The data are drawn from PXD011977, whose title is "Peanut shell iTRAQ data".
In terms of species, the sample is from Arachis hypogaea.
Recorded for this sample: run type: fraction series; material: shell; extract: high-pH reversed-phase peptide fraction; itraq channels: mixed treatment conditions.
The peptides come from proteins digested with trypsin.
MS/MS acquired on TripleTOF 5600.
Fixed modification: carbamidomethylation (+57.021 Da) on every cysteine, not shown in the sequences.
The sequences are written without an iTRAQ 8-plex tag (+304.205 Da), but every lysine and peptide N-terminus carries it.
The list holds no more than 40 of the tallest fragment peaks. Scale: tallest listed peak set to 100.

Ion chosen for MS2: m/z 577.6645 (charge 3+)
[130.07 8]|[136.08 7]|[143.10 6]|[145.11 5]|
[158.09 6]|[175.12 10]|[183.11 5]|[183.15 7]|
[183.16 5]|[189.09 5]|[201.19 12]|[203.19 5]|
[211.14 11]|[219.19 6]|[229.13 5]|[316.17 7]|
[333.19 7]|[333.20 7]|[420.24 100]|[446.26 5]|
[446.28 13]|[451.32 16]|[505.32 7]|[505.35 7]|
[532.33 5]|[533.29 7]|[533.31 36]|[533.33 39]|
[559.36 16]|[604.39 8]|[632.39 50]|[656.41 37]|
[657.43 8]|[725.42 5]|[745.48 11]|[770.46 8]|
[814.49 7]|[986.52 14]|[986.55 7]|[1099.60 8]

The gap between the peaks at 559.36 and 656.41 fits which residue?
Taking the difference yields 97.05, in agreement with proline (P), residue mass 97.05.

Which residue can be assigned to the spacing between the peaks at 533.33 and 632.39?
Observed difference: 99.06. Matching residue: valine (V). Residue mass: 99.07.

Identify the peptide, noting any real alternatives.
DIVISENPLISAR
Confidence: almost certain, 99%

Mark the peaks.
158.09 is y1-NH3, 175.12 is y1, 211.14 is internal PL, 229.13 is y2-NH3, 316.17 is y3-NH3, 333.19 is y3, 420.24 is b1, 446.28 is y4, 505.32 is a2, 533.33 is b2, 559.36 is y5, 604.39 is a3, 632.39 is b3, 656.41 is y6, 745.48 is b4, 770.46 is y7, 814.49 is b5-H2O, 986.52 is y9, 1099.60 is y10

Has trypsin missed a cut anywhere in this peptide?
No missed cleavages.

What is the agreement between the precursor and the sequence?
Taking 577.6700 as the calculated m/z, the error equals -9.5 ppm.